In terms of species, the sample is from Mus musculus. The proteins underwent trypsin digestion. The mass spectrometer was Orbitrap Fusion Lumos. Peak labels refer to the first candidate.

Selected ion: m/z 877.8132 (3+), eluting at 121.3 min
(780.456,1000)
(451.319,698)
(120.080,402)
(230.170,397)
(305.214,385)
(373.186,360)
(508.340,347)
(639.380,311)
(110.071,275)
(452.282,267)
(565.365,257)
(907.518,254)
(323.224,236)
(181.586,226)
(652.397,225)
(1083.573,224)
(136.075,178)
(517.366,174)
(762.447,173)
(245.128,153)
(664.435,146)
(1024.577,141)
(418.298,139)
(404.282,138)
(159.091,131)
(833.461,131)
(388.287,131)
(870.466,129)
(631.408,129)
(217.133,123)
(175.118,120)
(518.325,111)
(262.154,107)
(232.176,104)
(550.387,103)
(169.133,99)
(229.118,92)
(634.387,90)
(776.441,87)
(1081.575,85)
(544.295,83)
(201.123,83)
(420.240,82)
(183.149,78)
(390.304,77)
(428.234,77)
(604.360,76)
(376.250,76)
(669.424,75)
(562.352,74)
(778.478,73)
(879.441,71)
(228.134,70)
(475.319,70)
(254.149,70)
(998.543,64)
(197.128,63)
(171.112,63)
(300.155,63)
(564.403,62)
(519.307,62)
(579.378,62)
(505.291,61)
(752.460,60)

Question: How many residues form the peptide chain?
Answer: A total of 18 residues.

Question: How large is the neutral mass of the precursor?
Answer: 2630.418 Da [(m/z − 1.00728) × 3].

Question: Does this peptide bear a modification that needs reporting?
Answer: Yes, record a TMTpro tag on the N-terminus and a TMTpro tag on K18.

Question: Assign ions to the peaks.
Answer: 451.319 y1 +K(+304.21); 508.340 y2 +G; 639.380 y3 +M; 776.441 y4 +H; 833.461 y5 +G; 1081.575 y7 +FT; 452.282 b1 +(+304.21)-F; 565.365 b2 +L; 652.397 b3 +S; 780.456 b4 +Q; 1024.577 b6 +PF; 634.387 b3-18; 762.447 b4-18; 752.460 a4; 171.112 internal VA; 201.123 internal LS; 217.133 internal PF-28; 228.134 internal QV; 229.118 internal EV; 245.128 internal PF; 300.155 internal VAE; 373.186 internal QPF; 110.071 immonium H; 120.080 immonium F; 305.214 tag ion

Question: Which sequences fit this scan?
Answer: (+304.21)-FLSQPFQVAEVFTGHMGK(+304.21), probability 0.99

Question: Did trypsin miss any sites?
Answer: Missed cleavages: none.

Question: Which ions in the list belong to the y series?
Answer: y1, y2, y3, y4, y5 and y7.